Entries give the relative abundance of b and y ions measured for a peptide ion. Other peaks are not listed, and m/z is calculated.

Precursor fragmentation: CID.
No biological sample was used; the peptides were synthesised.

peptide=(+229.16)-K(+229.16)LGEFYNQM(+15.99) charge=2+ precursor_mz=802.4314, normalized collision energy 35
* 443.792 (6) b4^2+
* 517.326 (6) b5^2+
* 587.428 (12) b1
* 598.858 (12) b6^2+
* 655.879 (29) b7^2+
* 700.512 (6) b2
* 719.908 (100) b8^2+
* 886.576 (18) b4
* 1033.645 (12) b5
* 1196.708 (18) b6
* 1310.751 (12) b7

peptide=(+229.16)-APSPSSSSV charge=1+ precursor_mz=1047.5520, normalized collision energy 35
* 301.207 (7) b1
* 398.260 (3) b2
* 485.292 (32) b3
* 563.267 (80) y6
* 650.299 (6) y7
* 669.377 (14) b5
* 747.352 (100) y8
* 756.409 (19) b6
* 843.441 (27) b7
* 930.473 (30) b8

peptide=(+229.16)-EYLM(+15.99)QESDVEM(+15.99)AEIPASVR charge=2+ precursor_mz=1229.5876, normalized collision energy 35
* 522.276 (12) b2
* 529.309 (100) y5
* 635.360 (25) b3
* 642.393 (50) y6
* 842.473 (12) y8
* 989.508 (12) y9
* 1039.497 (12) b6
* 1118.551 (25) y10
* 1217.620 (12) y11
* 1241.556 (25) b8
* 1340.624 (25) b9
* 1419.678 (25) y13
* 1469.667 (25) b10
* 1816.782 (12) b13
* 1929.866 (38) b14

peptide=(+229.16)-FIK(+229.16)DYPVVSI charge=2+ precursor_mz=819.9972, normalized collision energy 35
* 377.239 (2) b1
* 490.323 (2) b2
* 514.324 (3) y5
* 563.339 (13) b5^2+
* 611.865 (14) b6^2+
* 661.400 (77) b7^2+
* 677.387 (15) y6
* 710.934 (100) b8^2+
* 754.450 (37) b9^2+
* 847.581 (2) b3
* 962.608 (30) b4
* 1125.671 (10) b5
* 1149.672 (2) y8
* 1262.756 (2) y9
* 1321.792 (2) b7

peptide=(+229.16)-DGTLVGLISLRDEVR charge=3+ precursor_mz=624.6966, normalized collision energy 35
* 274.187 (21) y2
* 345.197 (2) b1
* 403.230 (6) y3
* 503.266 (2) b3
* 518.257 (2) y4
* 616.350 (3) b4
* 677.916 (4) b11^2+
* 715.419 (3) b5
* 735.430 (22) b12^2+
* 735.936 (26) y13^2+
* 764.446 (10) y14^2+
* 772.440 (9) b6
* 787.442 (3) y6
* 799.951 (100) b13^2+
* 849.485 (15) b14^2+
* 885.524 (6) b7
* 998.608 (1) b8

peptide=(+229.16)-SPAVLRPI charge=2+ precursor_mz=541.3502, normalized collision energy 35
* 229.155 (10) y2
* 317.202 (21) b1
* 385.256 (1) y3
* 414.255 (4) b2
* 427.276 (95) b6^2+
* 475.803 (5) b7^2+
* 485.292 (100) b3
* 498.340 (3) y4
* 584.361 (21) b4
* 597.408 (2) y5
* 668.445 (2) y6
* 697.445 (13) b5
* 765.498 (41) y7
* 853.546 (6) b6

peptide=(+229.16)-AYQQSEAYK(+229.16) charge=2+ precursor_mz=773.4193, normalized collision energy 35
* 301.207 (37) b1
* 370.213 (2) y4^2+
* 376.276 (56) y1
* 413.729 (2) y5^2+
* 464.271 (42) b2
* 539.339 (49) y2
* 541.788 (2) y7^2+
* 592.329 (59) b3
* 610.376 (100) y3
* 623.319 (2) y8^2+
* 720.388 (51) b4
* 739.419 (29) y4
* 807.420 (23) b5
* 826.451 (70) y5
* 936.462 (89) b6
* 954.509 (43) y6
* 1007.500 (47) b7
* 1082.568 (45) y7
* 1170.563 (46) b8
* 1245.631 (65) y8

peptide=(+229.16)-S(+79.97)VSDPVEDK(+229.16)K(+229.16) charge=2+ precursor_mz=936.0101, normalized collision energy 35
* 376.276 (6) y1
* 397.169 (3) b1
* 583.269 (2) b3
* 587.366 (26) y6^2+
* 644.879 (1) y7^2+
* 688.395 (2) y8^2+
* 698.296 (40) b4
* 733.534 (55) y2
* 737.930 (5) y9^2+
* 748.376 (7) b9^2+
* 795.349 (1) b5
* 848.561 (8) y3
* 894.417 (5) b6
* 977.603 (5) y4
* 1023.460 (4) b7
* 1138.487 (25) b8
* 1173.724 (100) y6
* 1288.751 (7) y7
* 1375.783 (5) y8
* 1474.852 (4) y9
* 1495.745 (2) b9